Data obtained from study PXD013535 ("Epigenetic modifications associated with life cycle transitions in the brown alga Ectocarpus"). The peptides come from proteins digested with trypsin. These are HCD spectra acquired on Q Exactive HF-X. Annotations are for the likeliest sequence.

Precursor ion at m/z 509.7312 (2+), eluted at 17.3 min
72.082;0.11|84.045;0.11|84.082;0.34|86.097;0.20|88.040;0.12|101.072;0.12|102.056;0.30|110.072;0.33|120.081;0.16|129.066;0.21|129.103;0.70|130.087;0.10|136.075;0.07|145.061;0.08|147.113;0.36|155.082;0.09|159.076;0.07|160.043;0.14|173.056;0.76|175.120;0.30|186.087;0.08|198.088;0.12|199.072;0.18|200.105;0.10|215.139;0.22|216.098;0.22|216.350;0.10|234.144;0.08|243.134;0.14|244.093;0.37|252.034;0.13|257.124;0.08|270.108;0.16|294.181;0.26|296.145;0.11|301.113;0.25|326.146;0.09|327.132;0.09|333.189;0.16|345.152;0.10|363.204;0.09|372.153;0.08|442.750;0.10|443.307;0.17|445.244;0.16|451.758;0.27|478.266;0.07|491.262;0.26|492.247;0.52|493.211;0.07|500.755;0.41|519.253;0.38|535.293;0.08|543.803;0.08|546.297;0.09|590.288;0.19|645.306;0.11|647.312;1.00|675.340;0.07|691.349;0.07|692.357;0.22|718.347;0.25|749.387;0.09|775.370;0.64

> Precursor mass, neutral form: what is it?
Subtract 1.00728 from the m/z and multiply the result by 2: 1017.448 Da.

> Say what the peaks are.
* 175.120 = y1
* 333.189 = y3
* 519.253 = y5
* 590.288 = y6
* 647.312 = y7
* 718.347 = y8
* 775.370 = y9
* 173.056 = b2
* 244.093 = b3
* 301.113 = b4
* 372.153 = b5
* 88.040 = a1
* 145.061 = a2
* 216.098 = a3
* 186.087 = internal GAG
* 200.105 = internal AGA
* 257.124 = internal GAGA
* 84.045 = imm. E-H2O
* 102.056 = imm. E

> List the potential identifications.
DGAGAGAGEGTR (prob. 0.99)